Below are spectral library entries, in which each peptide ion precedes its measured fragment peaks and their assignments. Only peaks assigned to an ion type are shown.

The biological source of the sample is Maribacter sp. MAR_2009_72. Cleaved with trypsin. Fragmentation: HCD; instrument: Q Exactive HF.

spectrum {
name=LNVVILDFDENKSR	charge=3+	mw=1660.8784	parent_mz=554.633
| m/z | интенсивность | отнесение |
| :--- | :--- | :--- |
| 1236.621 | 20 | y10 |
| 1123.540 | 51 | y9 |
| 1010.454 | 67 | y8 |
| 895.425 | 37 | y7 |
| 748.356 | 21 | y6 |
| 717.885 | 8 | y12 2+ |
| 668.348 | 22 | y11 2+ |
| 633.330 | 24 | y5 |
| 618.814 | 43 | y10 2+ |
| 562.271 | 46 | y9 2+ |
| 505.732 | 22 | y8 2+ |
| 504.291 | 11 | y4 |
| 448.217 | 16 | y7 2+ |
| 342.202 | 9 | int. ILD |
| 327.203 | 21 | b3 |
| 313.189 | 13 | int. NVV |
| 312.228 | 8 | int. VVI |
| 310.175 | 5 | b3-NH3 |
| 262.154 | 9 | y2 |
| 228.134 | 100 | b2 |
| 227.176 | 8 | int. IL |
| 214.119 | 11 | int. NV |
| 213.160 | 18 | int. VI |
| 211.107 | 24 | b2-NH3 |
| 200.140 | 9 | a2 |
| 199.180 | 20 | int. IL-CO |
| 199.145 | 20 | int. VV |
| 186.123 | 12 | int. NV-CO |
| 185.165 | 25 | int. VI-CO |
| 175.119 | 6 | y1 |
| 171.149 | 19 | int. VV-CO |
| 120.081 | 12 | imm(F) |
}
Confidence: near certain

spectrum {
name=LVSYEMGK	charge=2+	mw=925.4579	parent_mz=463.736
| m/z | интенсивность | отнесение |
| :--- | :--- | :--- |
| 813.376 | 3 | y7 |
| 714.310 | 44 | y6 |
| 627.278 | 4 | y5 |
| 446.206 | 6 | y4-H2O |
| 380.145 | 17 | int. SYE |
| 335.174 | 22 | y3 |
| 293.112 | 2 | int. YE |
| 251.103 | 10 | int. SY |
| 223.108 | 7 | int. SY-CO |
| 213.159 | 20 | b2 |
| 204.134 | 16 | y2 |
| 186.124 | 3 | y2-H2O |
| 185.164 | 92 | a2 |
| 147.113 | 6 | y1 |
| 136.076 | 6 | imm(Y) |
| 130.087 | 3 | y1-NH3 |
| 129.102 | 12 | y1-H2O |
| 86.097 | 100 | imm(L/I) |
| 84.081 | 6 | imm(K-NH3) |
| 72.081 | 39 | imm(V) |
}
Confidence: near certain